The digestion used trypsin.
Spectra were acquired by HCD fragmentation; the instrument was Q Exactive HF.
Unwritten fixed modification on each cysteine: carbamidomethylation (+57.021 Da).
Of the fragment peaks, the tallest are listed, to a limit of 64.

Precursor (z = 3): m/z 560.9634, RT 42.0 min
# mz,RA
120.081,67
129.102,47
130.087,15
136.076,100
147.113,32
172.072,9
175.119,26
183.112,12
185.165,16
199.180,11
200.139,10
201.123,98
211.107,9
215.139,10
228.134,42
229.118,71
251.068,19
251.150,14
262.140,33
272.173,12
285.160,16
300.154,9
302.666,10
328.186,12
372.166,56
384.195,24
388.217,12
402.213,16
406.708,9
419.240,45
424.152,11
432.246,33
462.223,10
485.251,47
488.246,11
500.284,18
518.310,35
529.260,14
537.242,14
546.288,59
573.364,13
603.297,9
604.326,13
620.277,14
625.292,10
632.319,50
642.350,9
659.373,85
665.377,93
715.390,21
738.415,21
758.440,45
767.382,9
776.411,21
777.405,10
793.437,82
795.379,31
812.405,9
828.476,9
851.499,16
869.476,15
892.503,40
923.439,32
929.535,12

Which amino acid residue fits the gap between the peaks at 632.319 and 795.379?
The difference is 163.060, which corresponds to tyrosine (Y), residue mass 163.063.

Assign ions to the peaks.
120.081 = imm F | 129.102 = y1-H2O | 130.087 = y1-NH3 | 136.076 = imm Y | 147.113 = y1 | 172.072 = internal NG | 200.139 = internal QV-CO | 228.134 = internal QV | 251.150 = internal HI | 262.140 = y2 | 372.166 = b3 | 432.246 = y4 | 462.223 = b7^2 | 485.251 = b4 | 529.260 = y5-NH3 | 546.288 = y5 | 604.326 = a5 | 632.319 = b5 | 642.350 = y6-NH3 | 659.373 = y6 | 758.440 = y7 | 767.382 = a6 | 795.379 = b6 | 869.476 = y8-NH3 | 923.439 = b7

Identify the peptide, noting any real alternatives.
SFHIFYQVLNGLDK (firm)
Likely interfering peptide: DIVQFVPFR [z=2] - 175.119 = y1 | 229.118 = b2 | 328.186 = b3 | 419.240 = y3 | 518.310 = y4 | 665.377 = y5 | 793.437 = y6 | 892.503 = y7